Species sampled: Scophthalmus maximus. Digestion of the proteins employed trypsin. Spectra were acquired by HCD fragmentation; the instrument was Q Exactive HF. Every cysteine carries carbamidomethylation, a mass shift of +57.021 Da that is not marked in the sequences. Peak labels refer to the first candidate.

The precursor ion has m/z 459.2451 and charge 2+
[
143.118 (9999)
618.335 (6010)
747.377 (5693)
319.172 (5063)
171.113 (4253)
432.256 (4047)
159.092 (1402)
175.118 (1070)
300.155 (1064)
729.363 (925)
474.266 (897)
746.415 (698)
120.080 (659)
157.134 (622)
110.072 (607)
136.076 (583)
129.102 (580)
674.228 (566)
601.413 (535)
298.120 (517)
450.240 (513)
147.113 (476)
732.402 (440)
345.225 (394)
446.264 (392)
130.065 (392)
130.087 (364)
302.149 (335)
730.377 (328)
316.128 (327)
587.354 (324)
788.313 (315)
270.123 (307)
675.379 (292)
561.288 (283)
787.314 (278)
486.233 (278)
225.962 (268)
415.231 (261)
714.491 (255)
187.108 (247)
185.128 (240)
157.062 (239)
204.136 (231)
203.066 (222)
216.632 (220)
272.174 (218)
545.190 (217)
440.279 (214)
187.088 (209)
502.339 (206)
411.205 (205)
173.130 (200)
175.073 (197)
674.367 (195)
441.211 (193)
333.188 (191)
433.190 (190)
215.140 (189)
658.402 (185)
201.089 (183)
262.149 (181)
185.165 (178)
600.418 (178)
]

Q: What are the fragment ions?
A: y1 +R = 175.12 | y2 +S = 262.15 | y3 +G = 319.17 | y4 +I = 432.26 | y4²⁺ = 216.63 | y5 +W = 618.34 | y6 +E = 747.38 | b2 +GL = 171.11 | b3 +E = 300.16 | b4 +W = 486.23 | y3-NH3 = 302.15 | y4-NH3 = 415.23 | y6-H2O = 729.36 | a2 = 143.12 | prec-H2O²⁺ = 450.24 | int EW-H2O = 298.12 | int EW = 316.13 | imm(W) = 159.09

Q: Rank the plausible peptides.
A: {"GLEWIGSR": 0.99}

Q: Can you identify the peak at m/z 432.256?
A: The signal at m/z 432.256 corresponds to y4, namely the last 4 residues (IGSR), charge 1+.

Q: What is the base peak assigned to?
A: The peak at m/z 143.118 belongs to a2, i.e. the first 2 residues (GL), charge 1+, minus CO.

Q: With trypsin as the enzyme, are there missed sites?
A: It has none.